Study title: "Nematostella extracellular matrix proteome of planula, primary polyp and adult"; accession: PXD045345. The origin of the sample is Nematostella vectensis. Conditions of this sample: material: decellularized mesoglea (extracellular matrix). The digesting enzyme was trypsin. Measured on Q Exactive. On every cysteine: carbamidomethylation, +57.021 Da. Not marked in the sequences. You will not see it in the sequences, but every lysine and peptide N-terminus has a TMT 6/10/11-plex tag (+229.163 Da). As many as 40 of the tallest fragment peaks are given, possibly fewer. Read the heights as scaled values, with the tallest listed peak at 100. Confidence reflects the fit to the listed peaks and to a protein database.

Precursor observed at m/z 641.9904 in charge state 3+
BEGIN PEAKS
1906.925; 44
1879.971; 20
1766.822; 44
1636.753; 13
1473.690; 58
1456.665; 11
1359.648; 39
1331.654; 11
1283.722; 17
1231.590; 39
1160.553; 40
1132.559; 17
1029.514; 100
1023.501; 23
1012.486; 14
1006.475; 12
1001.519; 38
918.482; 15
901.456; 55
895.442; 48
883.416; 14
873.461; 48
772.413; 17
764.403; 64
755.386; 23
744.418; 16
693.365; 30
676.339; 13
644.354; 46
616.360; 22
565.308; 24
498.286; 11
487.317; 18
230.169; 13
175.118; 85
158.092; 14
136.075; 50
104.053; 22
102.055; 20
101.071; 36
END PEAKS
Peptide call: REEQEQMAQNYLR
Posterior probability: 0.99
Modified residues: only the fixed ones; Theoretical neutral mass: 1922.9471 Da; Mass error: +1.2 ppm; Intensity explained: 88%; Source protein: Eukaryotic translation initiation factor 3 subunit A (v1g190699, A7SK48); Residues: 553-565; Species: Nematostella vectensis
Fragment ions:
BEGIN PEAKS
1906.925; 44 "n/a"
1879.971; 20 "n/a"
1766.822; 44 "n/a"
1636.753; 13 "b11+"
1473.690; 58 "b10+"
1456.665; 11 "b10-NH3+"
1359.648; 39 "b9+"
1331.654; 11 "a9+"
1283.722; 17 "n/a"
1231.590; 39 "b8+"
1160.553; 40 "b7+"
1132.559; 17 "a7+"
1029.514; 100 "b6+"
1023.501; 23 "y8+"
1012.486; 14 "b6-NH3+"
1006.475; 12 "y8-NH3+"
1001.519; 38 "a6+"
918.482; 15 "n/a"
901.456; 55 "b5+"
895.442; 48 "y7+"
883.416; 14 "n/a"
873.461; 48 "a5+"
772.413; 17 "b4+"
764.403; 64 "y6+"
755.386; 23 "b4-NH3+"
744.418; 16 "a4+"
693.365; 30 "y5+"
676.339; 13 "y5-NH3+"
644.354; 46 "b3+"
616.360; 22 "a3+"
565.308; 24 "y4+"
498.286; 11 "b2-NH3+"
487.317; 18 "a2+"
230.169; 13 "intact tag"
175.118; 85 "y1+"
158.092; 14 "y1-NH3+"
136.075; 50 "immonium Y"
104.053; 22 "immonium M"
102.055; 20 "immonium E"
101.071; 36 "immonium Q"
END PEAKS